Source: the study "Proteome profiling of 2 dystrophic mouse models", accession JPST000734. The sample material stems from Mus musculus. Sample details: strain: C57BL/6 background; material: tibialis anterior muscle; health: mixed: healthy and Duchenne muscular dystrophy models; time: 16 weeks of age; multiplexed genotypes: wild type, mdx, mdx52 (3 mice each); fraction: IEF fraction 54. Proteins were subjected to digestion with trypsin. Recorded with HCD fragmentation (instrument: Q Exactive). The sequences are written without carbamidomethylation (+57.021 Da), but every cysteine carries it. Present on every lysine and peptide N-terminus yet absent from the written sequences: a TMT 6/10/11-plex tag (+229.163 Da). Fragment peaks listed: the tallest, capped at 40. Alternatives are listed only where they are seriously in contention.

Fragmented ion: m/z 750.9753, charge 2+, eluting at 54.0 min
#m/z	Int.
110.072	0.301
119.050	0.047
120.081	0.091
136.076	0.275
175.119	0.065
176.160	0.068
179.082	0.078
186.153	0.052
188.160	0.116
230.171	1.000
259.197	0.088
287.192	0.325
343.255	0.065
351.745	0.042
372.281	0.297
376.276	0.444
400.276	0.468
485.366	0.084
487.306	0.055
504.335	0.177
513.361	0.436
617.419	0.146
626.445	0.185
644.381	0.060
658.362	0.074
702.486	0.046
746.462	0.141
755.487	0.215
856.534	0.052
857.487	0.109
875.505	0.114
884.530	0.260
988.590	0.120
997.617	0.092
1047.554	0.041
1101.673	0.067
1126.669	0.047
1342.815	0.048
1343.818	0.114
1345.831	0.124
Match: GLLLEELQK [almost certain, 99%]
PTMs: only the fixed ones | Elemental formula: C63[13C]8H123N13[15N]2O19 | Error: +2.1 ppm | Species: Mus musculus | Neutral mass: 1499.936 Da
Fragment matches:
tag ion: 230.171
a1: 259.197
b1: 287.192
a2: 372.281
y1: 376.276
b2: 400.276
a3: 485.366
y2-17: 487.306
y2: 504.335
b3: 513.361
y3: 617.419
b4: 626.445
y4: 746.462
b5: 755.487
a6: 856.534
y5-18: 857.487
y5: 875.505
b6: 884.530
y6: 988.590
b7: 997.617
y7: 1101.673